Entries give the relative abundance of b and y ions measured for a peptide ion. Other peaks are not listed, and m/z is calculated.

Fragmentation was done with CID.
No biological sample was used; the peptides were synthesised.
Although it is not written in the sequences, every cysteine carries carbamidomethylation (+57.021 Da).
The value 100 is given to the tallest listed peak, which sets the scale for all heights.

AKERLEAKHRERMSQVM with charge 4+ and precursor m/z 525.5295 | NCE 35
mz:150.058 int:1 (y1), mz:165.095 int:1 (b3++), mz:200.127 int:1 (b5+++), mz:200.139 int:1 (b2),
mz:243.141 int:1 (b6+++), mz:243.145 int:1 (b4++), mz:249.127 int:1 (y2), mz:266.820 int:1 (b7+++),
mz:299.687 int:1 (b5++), mz:329.182 int:1 (b3), mz:346.172 int:1 (y8+++), mz:355.205 int:1 (b9+++),
mz:364.208 int:1 (b6++), mz:377.185 int:1 (y3), mz:391.859 int:1 (y9+++), mz:399.727 int:2 (b7++),
mz:407.239 int:1 (b10+++), mz:434.557 int:1 (y10+++), mz:450.253 int:2 (b11+++), mz:458.236 int:9 (y11+++),
mz:463.775 int:17 (b8++), mz:485.283 int:2 (b4), mz:501.250 int:1 (y12+++), mz:502.287 int:3 (b12+++),
mz:518.755 int:2 (y8++), mz:532.304 int:1 (b9++), mz:538.945 int:1 (y13+++), mz:545.967 int:1 (b13+++),
mz:574.978 int:5 (b14+++), mz:587.284 int:4 (y9++), mz:590.979 int:4 (y14+++), mz:595.258 int:1 (y5),
mz:598.367 int:3 (b5), mz:651.332 int:100 (y10++), mz:674.876 int:1 (b11++), mz:686.850 int:6 (y11++),
mz:727.410 int:8 (b6), mz:751.359 int:2 (y6), mz:751.372 int:2 (y12++), mz:798.447 int:1 (b7),
mz:807.914 int:1 (y13++), mz:818.447 int:1 (b13++), mz:880.402 int:1 (y7), mz:926.542 int:1 (b8),
mz:950.486 int:1 (y15++), mz:1036.503 int:1 (y8)

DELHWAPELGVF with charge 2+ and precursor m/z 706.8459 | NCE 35
mz:245.077 int:1 (b2), mz:265.155 int:1 (y2), mz:322.176 int:1 (y3), mz:358.161 int:1 (b3),
mz:425.198 int:1 (b7++), mz:435.260 int:1 (y4), mz:489.719 int:1 (b8++), mz:495.220 int:1 (b4),
mz:528.269 int:1 (y9++), mz:546.261 int:2 (b9++), mz:564.303 int:1 (y5), mz:574.772 int:27 (b10++),
mz:624.306 int:100 (b11++), mz:649.332 int:1 (y11++), mz:661.356 int:14 (y6), mz:681.299 int:1 (b5),
mz:732.393 int:1 (y7), mz:752.336 int:14 (b6), mz:849.389 int:1 (b7), mz:918.472 int:1 (y8),
mz:978.432 int:3 (b8), mz:1055.531 int:1 (y9), mz:1091.516 int:6 (b9), mz:1148.537 int:10 (b10),
mz:1168.615 int:1 (y10), mz:1247.605 int:3 (b11), mz:1297.658 int:1 (y11)

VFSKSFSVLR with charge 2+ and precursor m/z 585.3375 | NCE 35
mz:175.119 int:5 (y1), mz:247.144 int:8 (b2), mz:275.155 int:1 (b5++), mz:288.203 int:6 (y2),
mz:311.190 int:1 (y5++), mz:334.176 int:5 (b3), mz:387.271 int:5 (y3), mz:392.205 int:1 (b7++),
mz:418.753 int:13 (y7++), mz:462.269 int:51 (y8++), mz:462.271 int:51 (b4), mz:474.303 int:14 (y4),
mz:498.282 int:12 (b9++), mz:535.803 int:50 (y9++), mz:549.303 int:22 (b5), mz:621.372 int:30 (y5),
mz:696.372 int:5 (b6), mz:708.404 int:100 (y6), mz:783.404 int:3 (b7), mz:836.499 int:14 (y7),
mz:882.472 int:5 (b8), mz:923.531 int:54 (y8), mz:995.556 int:8 (b9), mz:1070.599 int:1 (y9)

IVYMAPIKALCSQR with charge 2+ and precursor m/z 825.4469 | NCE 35
mz:303.178 int:2 (y2), mz:376.223 int:9 (b3), mz:390.210 int:2 (y3), mz:431.732 int:4 (y7++),
mz:488.274 int:1 (y8++), mz:494.288 int:1 (b9++), mz:507.264 int:3 (b4), mz:536.800 int:12 (y9++),
mz:550.240 int:9 (y4), mz:572.319 int:11 (y10++), mz:578.301 int:5 (b5), mz:637.839 int:5 (y11++),
mz:663.324 int:7 (y5), mz:674.362 int:1 (b12++), mz:675.353 int:2 (b6), mz:719.371 int:50 (y12++),
mz:734.361 int:20 (y6), mz:738.391 int:1 (b13++), mz:768.905 int:8 (y13++), mz:788.438 int:1 (b7),
mz:862.456 int:10 (y7), mz:916.532 int:1 (b8), mz:975.540 int:4 (y8), mz:987.570 int:3 (b9),
mz:1072.593 int:100 (y9), mz:1100.654 int:2 (b10), mz:1143.630 int:22 (y10), mz:1260.684 int:1 (b11),
mz:1274.671 int:5 (y11), mz:1347.716 int:1 (b12), mz:1437.734 int:5 (y12), mz:1475.775 int:1 (b13),
mz:1536.802 int:1 (y13)

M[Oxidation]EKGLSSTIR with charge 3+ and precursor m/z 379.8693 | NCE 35
mz:144.605 int:1 (y2++), mz:175.119 int:13 (y1), mz:195.129 int:8 (y3++), mz:203.094 int:1 (b3++),
mz:231.604 int:1 (b4++), mz:277.085 int:8 (b2), mz:288.203 int:62 (y2), mz:331.663 int:100 (b6++),
mz:367.214 int:3 (y7++), mz:375.179 int:1 (b7++), mz:389.251 int:59 (y3), mz:405.180 int:1 (b3),
mz:425.702 int:3 (b8++), mz:462.202 int:6 (b4), mz:476.283 int:79 (y4), mz:482.244 int:1 (b9++),
mz:495.783 int:9 (y9++), mz:563.315 int:35 (y5), mz:575.286 int:56 (b5), mz:662.318 int:16 (b6),
mz:676.399 int:1 (y6), mz:733.420 int:1 (y7), mz:749.350 int:2 (b7), mz:850.398 int:1 (b8),
mz:861.515 int:1 (y8)

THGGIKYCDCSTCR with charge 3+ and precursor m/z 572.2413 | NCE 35
mz:175.119 int:2 (y1), mz:177.082 int:1 (b4++), mz:233.624 int:1 (b5++), mz:239.114 int:14 (b2),
mz:262.118 int:1 (y4++), mz:296.135 int:2 (b3), mz:335.150 int:1 (y2), mz:342.134 int:1 (y5++),
mz:353.157 int:1 (b4), mz:379.203 int:1 (b7++), mz:436.197 int:2 (y3), mz:459.219 int:5 (b8++),
mz:466.241 int:2 (b5), mz:523.229 int:7 (y4), mz:561.194 int:12 (y8++), mz:594.336 int:1 (b6),
mz:596.747 int:1 (b10++), mz:625.242 int:5 (y9++), mz:683.260 int:9 (y5), mz:690.787 int:1 (b12++),
mz:710.294 int:9 (y11++), mz:738.805 int:100 (y12++), mz:757.399 int:2 (b7), mz:770.802 int:2 (b13++),
mz:798.287 int:3 (y6), mz:917.430 int:6 (b8), mz:958.318 int:4 (y7), mz:1032.457 int:1 (b9),
mz:1121.381 int:2 (y8), mz:1249.476 int:1 (y9), mz:1279.519 int:1 (b11)

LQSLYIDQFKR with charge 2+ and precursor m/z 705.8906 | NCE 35
mz:242.150 int:17 (b2), mz:303.214 int:4 (y2), mz:329.182 int:16 (b3), mz:347.188 int:2 (y5++),
mz:403.730 int:1 (y6++), mz:442.266 int:4 (b4), mz:450.282 int:9 (y3), mz:485.261 int:12 (y7++),
mz:541.803 int:12 (y8++), mz:578.341 int:70 (y4), mz:585.319 int:96 (y9++), mz:605.329 int:6 (b5),
mz:649.349 int:18 (y10++), mz:693.368 int:51 (y5), mz:718.413 int:3 (b6), mz:806.452 int:74 (y6),
mz:833.440 int:17 (b7), mz:961.499 int:2 (b8), mz:969.515 int:100 (y7), mz:1082.599 int:29 (y8),
mz:1108.567 int:3 (b9), mz:1169.631 int:99 (y9), mz:1236.662 int:4 (b10), mz:1297.690 int:1 (y10)